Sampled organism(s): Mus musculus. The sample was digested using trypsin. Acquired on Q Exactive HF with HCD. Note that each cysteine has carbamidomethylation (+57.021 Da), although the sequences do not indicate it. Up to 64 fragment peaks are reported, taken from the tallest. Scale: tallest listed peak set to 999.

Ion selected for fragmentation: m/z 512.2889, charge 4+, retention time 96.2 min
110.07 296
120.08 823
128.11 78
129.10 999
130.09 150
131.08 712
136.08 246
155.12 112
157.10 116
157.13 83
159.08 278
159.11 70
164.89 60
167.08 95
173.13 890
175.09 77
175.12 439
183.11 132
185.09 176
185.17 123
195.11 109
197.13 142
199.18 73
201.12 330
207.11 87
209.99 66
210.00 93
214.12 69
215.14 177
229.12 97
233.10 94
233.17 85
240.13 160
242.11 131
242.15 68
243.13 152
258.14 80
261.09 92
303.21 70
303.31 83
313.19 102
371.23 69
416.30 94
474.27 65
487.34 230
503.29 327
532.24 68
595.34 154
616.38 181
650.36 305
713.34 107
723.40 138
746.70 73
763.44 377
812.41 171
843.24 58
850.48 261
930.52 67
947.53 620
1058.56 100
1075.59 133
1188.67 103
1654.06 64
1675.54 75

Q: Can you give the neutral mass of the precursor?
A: Neutral mass = 4 × (m/z − 1.00728) = 2045.126 Da.

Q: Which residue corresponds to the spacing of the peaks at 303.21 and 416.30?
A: The spacing comes out at 113.09. That corresponds to leucine or isoleucine (L/I), residue mass 113.08.

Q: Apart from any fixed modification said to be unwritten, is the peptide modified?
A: No, there is none to report.

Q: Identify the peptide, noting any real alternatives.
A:
1) SATVELEKLQPSFEALKR (very high, 99%)

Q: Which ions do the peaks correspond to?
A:
120.08,immonium F
131.08,a2
157.10,internal PS-28
159.08,b2
167.08,internal PS-18
173.13,internal TV-28
175.12,y1
183.11,internal TV-18
185.09,internal PS
201.12,internal TV
215.14,internal EL-28
229.12,internal VE
240.13,internal EK-18
242.11,b3-18
242.15,internal LQ
243.13,internal EL
258.14,internal EK
303.21,y2
371.23,internal LEK
416.30,y3
474.27,y8^2
487.34,y4
616.38,y5
723.40,y12^2
763.44,y6
850.48,y7
947.53,y8
1058.56,y9-17
1075.59,y9
1188.67,y10